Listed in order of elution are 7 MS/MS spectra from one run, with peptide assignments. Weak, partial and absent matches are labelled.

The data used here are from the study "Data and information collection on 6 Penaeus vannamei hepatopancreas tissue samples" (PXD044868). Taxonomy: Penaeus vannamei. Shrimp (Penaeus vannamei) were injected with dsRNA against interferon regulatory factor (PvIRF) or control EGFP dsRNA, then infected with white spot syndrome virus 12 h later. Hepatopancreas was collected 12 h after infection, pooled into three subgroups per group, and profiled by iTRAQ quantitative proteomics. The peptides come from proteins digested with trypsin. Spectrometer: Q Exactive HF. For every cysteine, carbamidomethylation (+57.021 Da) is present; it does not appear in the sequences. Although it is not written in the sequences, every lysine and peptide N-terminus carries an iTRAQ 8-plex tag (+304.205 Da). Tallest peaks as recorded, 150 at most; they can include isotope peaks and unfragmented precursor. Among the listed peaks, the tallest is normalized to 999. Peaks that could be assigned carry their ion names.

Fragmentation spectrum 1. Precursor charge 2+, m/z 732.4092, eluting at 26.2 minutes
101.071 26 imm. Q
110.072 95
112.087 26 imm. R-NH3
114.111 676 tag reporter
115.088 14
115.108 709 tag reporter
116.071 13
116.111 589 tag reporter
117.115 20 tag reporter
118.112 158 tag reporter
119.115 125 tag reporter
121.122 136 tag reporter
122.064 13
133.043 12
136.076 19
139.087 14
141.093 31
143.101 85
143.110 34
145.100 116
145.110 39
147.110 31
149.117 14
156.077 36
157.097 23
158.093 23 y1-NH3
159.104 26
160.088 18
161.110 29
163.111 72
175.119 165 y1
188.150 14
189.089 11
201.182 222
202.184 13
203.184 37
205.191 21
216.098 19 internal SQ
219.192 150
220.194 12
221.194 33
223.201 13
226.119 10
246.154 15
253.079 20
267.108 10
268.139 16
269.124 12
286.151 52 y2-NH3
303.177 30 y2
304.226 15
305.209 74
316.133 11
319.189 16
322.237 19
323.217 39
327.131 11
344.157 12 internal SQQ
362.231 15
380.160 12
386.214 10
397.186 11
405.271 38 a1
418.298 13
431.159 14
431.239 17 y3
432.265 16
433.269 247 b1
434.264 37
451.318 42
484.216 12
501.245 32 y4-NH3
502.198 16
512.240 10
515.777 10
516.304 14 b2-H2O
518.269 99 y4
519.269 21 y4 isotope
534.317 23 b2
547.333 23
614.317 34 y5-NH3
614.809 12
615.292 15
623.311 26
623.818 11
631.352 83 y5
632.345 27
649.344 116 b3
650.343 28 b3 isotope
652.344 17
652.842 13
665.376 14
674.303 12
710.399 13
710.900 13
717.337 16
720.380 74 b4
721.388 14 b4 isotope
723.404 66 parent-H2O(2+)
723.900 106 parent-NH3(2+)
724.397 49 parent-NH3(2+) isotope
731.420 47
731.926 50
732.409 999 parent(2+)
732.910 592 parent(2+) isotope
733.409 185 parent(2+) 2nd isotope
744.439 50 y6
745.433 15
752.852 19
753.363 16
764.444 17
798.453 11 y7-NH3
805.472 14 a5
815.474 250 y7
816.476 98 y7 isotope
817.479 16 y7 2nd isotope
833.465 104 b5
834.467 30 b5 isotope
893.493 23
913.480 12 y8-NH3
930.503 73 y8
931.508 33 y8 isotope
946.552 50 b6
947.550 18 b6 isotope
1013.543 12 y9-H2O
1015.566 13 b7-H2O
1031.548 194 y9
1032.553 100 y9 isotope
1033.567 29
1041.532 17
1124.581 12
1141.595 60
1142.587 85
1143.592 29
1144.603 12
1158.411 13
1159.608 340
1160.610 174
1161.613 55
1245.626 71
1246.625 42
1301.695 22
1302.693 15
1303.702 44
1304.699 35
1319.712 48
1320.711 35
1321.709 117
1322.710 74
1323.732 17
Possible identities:
1) QTDALISQQR	99%
PTMs: only the fixed ones; Explained intensity: 66%; Cleavages seen: 9 of 9; Source protein: Peptidase M3A/M3B catalytic domain-containing protein (C7M84_019277, A0A3R7PE80); Position in protein: 24-33

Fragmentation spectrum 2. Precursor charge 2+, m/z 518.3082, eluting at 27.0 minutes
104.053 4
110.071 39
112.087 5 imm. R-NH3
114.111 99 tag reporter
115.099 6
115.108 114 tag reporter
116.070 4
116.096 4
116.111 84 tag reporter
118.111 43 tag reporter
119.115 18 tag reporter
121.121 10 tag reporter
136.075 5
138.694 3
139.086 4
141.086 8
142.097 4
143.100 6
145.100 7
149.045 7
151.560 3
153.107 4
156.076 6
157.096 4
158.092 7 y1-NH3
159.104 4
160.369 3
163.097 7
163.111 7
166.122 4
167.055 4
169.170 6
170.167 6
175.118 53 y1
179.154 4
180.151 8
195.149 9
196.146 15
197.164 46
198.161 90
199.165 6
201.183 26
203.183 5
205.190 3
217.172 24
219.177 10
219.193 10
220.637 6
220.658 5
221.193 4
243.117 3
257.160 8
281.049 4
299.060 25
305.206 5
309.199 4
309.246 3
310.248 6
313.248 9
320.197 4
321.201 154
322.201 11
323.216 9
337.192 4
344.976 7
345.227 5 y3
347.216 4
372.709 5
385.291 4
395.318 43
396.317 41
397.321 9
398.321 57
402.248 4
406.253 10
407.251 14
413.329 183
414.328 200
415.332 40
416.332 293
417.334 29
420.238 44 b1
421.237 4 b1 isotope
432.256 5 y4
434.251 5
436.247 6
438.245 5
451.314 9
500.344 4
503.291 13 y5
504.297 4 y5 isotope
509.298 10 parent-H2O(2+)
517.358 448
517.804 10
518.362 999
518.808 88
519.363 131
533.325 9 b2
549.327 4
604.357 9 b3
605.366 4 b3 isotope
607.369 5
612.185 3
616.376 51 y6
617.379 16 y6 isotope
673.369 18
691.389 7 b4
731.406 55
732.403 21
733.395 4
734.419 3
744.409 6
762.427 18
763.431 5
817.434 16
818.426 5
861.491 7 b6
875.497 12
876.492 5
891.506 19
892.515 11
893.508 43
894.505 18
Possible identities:
1) DLASLGR	75%
2) LDTGAVR	10%

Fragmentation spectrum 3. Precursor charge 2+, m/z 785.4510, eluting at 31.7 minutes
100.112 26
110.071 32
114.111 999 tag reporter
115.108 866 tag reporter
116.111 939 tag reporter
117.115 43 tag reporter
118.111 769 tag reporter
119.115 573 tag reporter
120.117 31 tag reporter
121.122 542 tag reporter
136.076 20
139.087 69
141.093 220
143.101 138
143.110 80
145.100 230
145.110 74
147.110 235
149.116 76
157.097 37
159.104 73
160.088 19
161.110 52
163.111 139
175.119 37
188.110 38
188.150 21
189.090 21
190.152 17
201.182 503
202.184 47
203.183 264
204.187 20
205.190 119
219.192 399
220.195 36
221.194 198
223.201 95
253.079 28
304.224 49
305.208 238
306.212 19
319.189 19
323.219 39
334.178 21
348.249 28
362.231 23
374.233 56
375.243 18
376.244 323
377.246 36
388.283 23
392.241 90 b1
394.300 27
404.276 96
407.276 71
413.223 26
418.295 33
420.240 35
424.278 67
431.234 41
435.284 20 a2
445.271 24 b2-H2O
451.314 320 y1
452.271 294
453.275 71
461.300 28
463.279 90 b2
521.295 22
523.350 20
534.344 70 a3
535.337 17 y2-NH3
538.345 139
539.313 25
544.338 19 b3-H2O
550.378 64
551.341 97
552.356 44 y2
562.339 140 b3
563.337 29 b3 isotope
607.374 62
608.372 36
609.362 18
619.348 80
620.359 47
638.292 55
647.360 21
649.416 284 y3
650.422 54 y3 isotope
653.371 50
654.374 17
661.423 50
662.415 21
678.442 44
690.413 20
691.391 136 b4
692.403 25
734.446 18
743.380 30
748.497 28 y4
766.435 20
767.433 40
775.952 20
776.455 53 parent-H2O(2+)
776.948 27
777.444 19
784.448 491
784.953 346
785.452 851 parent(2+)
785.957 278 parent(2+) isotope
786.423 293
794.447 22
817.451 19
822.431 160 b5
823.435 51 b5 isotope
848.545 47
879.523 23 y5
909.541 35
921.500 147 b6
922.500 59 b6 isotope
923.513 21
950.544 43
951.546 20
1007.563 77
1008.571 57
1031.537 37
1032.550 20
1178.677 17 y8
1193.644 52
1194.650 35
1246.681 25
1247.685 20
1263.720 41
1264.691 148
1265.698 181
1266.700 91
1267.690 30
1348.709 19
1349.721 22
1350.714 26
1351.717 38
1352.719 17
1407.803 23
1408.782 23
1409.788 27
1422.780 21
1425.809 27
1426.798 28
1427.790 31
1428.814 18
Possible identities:
1) SAVEMVPTK	90%
PTMs: only the fixed ones; Explained intensity: 47%; Cleavages seen: 8 of 8; Source protein: 2-oxoisovalerate dehydrogenase subunit beta, mitochondrial (C7M84_020860, A0A3R7SHD2); Position in protein: 226-234

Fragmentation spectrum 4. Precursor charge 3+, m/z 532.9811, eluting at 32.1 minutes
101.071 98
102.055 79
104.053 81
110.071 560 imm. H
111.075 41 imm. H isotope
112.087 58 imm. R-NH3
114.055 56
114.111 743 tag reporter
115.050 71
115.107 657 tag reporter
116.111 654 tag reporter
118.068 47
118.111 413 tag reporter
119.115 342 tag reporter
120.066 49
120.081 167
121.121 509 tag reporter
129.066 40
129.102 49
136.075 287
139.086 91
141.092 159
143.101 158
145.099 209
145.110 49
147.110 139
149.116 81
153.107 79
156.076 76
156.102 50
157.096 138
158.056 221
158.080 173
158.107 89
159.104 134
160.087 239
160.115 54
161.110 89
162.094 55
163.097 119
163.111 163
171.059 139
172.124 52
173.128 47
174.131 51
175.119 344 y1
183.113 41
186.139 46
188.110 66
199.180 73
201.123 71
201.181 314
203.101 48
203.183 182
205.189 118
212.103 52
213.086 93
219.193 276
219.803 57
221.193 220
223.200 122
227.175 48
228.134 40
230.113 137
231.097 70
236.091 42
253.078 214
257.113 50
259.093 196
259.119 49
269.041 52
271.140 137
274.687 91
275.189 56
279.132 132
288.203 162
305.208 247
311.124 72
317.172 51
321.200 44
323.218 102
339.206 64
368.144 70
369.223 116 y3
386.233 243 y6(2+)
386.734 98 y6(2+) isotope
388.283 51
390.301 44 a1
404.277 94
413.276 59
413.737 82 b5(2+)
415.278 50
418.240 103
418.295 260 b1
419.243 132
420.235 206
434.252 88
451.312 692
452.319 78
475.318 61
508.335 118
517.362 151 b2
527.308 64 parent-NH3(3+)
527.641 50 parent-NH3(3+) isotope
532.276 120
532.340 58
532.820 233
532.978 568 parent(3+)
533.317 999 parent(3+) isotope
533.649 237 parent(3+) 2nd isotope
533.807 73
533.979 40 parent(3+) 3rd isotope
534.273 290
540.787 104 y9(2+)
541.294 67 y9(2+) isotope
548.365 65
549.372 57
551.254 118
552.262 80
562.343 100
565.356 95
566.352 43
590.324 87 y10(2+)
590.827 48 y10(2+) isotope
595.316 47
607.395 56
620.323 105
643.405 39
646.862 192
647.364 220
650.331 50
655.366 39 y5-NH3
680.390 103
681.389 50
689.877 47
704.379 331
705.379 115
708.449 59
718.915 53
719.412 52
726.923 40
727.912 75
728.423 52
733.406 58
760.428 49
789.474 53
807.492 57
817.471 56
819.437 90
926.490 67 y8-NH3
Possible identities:
1) LVHGDVFRPPR	90%
PTMs: only the fixed ones; Explained intensity: 37%; Cleavages seen: 5 of 10

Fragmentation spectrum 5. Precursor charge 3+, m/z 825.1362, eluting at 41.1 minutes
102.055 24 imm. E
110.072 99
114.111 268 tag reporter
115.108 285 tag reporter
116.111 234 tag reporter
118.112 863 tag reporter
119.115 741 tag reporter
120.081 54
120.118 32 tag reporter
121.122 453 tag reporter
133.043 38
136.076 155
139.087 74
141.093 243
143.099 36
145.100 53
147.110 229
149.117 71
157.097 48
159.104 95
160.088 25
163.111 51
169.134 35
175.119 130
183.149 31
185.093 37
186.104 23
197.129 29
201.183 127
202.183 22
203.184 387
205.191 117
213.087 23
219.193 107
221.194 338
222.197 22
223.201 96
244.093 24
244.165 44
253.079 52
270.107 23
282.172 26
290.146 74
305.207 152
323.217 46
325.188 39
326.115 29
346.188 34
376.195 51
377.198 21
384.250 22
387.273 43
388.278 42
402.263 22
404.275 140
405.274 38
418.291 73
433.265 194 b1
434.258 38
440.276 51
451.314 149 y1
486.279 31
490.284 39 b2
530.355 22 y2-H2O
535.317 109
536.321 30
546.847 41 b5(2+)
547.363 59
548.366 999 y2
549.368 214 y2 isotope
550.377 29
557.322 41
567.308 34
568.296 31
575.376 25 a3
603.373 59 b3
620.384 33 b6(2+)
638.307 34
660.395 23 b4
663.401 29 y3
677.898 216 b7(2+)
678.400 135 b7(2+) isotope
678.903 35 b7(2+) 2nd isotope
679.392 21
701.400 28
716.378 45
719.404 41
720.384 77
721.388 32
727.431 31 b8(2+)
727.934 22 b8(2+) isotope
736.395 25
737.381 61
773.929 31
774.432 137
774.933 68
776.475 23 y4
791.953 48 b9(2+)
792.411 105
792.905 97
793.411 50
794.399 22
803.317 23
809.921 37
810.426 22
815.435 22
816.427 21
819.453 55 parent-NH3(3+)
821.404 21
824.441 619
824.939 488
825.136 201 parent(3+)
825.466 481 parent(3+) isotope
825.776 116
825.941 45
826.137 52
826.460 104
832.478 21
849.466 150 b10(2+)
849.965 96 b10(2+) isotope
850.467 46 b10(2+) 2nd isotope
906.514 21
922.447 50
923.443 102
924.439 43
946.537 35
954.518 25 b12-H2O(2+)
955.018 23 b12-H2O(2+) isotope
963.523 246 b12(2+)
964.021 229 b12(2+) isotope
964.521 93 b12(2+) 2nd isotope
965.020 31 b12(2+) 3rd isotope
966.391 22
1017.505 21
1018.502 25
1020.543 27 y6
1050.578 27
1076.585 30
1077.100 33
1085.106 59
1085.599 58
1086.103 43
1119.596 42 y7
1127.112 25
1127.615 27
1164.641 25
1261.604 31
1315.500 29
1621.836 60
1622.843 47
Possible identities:
1) QGLGKFDVEDIDPK	99%
PTMs: only the fixed ones; Explained intensity: 48%; Cleavages seen: 13 of 13

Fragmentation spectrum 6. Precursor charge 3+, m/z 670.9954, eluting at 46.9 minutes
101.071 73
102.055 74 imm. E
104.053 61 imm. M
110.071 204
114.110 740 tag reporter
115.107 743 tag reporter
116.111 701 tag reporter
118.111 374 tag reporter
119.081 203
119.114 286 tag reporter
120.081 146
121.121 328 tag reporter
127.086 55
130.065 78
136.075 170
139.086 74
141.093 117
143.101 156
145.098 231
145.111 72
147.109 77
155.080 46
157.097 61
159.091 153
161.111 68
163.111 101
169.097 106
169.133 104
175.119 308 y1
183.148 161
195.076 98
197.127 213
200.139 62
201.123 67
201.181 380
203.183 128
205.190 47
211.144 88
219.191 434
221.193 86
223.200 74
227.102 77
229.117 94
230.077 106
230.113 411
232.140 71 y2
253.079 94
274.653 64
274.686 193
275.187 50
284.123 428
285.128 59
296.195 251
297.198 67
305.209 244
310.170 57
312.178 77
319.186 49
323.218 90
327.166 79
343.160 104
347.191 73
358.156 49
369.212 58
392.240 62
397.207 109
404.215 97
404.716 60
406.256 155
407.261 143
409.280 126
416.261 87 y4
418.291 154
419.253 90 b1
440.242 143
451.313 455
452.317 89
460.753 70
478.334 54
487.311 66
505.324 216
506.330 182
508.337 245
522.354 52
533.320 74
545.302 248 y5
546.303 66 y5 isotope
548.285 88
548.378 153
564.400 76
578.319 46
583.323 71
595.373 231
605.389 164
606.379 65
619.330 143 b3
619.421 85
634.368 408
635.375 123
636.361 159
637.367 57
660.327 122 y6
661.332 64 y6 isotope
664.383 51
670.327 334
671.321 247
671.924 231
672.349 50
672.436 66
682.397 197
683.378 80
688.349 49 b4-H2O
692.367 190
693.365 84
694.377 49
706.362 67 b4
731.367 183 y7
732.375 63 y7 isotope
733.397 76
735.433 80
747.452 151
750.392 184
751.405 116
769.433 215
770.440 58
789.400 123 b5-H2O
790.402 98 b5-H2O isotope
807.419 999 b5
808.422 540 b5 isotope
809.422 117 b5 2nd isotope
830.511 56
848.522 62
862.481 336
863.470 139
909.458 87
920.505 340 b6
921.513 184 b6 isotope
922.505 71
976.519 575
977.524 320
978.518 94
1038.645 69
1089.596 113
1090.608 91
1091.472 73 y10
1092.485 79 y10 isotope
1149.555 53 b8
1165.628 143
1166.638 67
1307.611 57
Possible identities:
1) NEASTLNDMADELAGR	99%
PTMs: only the fixed ones; Explained intensity: 32%; Cleavages seen: 12 of 15; Source protein: Laminin subunit gamma-1 (C7M84_012048, A0A3R7NXU5); Position in protein: 1124-1139

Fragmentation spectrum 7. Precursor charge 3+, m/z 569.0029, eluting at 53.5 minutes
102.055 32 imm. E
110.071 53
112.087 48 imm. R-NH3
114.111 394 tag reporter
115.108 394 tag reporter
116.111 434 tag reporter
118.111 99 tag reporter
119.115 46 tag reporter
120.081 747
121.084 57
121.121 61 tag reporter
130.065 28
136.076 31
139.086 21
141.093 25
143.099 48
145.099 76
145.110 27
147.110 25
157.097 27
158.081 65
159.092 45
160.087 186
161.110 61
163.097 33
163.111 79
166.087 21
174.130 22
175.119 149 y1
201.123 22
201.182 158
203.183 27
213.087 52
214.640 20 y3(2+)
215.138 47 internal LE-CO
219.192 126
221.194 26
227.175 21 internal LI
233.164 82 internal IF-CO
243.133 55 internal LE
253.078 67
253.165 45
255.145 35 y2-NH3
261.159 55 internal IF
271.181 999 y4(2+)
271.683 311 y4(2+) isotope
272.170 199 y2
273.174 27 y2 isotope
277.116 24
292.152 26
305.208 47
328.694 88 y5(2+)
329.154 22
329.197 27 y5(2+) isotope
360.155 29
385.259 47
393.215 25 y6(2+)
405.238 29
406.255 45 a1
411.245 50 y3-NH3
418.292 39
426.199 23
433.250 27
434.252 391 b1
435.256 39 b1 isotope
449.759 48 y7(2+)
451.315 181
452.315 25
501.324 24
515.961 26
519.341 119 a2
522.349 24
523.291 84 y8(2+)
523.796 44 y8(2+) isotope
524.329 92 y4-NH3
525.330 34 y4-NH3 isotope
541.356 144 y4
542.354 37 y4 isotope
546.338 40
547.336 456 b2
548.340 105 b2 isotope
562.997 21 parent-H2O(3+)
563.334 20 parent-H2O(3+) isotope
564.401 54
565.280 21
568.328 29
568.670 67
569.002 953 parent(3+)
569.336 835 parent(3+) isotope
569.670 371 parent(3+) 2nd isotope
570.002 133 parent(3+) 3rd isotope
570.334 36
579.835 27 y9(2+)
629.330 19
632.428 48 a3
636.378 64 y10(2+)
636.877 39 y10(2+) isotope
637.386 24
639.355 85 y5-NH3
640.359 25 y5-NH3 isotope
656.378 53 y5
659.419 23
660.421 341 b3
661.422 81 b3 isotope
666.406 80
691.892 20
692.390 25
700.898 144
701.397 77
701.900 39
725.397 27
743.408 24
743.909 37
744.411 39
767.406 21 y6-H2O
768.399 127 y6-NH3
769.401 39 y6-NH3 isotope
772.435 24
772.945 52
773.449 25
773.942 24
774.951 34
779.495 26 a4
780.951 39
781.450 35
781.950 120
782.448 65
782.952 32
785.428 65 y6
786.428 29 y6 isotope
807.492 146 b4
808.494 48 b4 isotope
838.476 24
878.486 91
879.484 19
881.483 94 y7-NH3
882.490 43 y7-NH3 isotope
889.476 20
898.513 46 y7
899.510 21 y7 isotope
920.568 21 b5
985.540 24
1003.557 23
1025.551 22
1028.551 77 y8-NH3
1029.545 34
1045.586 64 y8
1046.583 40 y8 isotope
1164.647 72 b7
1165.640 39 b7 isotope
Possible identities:
1) ELIFLEDLRPR	99%
PTMs: only the fixed ones; Explained intensity: 69%; Cleavages seen: 10 of 10